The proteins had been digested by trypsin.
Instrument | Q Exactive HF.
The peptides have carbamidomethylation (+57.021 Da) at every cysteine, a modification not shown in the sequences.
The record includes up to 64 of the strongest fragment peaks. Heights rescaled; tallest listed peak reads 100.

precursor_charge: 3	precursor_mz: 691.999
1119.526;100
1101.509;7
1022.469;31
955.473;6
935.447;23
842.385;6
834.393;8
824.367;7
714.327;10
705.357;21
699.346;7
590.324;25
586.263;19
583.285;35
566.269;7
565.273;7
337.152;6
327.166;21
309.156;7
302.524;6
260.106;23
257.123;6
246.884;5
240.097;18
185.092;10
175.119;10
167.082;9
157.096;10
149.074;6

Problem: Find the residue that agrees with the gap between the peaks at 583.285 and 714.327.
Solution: The step is 131.042; methionine (M) has residue mass 131.040 and matches it.

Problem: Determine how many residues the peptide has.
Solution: 18 residues in total.

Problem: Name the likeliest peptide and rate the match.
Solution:
- QQPTQMQLPSTEDVNTTR [0.99]

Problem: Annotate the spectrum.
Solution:
* 157.096 = internal PS-CO
* 167.082 = internal PS-H2O
* 175.119 = y(1)
* 185.092 = internal PS
* 240.097 = b(2)-NH3
* 257.123 = b(2)
* 260.106 = internal QM
* 309.156 = internal QPT-H2O
* 327.166 = internal QPT
* 337.152 = b(3)-NH3
* 565.273 = b(5)-H2O
* 583.285 = b(5)
* 586.263 = internal PTQMQ
* 590.324 = y(5)
* 699.346 = internal PTQMQL
* 705.357 = y(6)
* 714.327 = b(6)
* 824.367 = b(7)-H2O
* 834.393 = y(7)
* 842.385 = b(7)
* 935.447 = y(8)
* 955.473 = b(8)
* 1022.469 = y(9)
* 1101.509 = y(10)-H2O
* 1119.526 = y(10)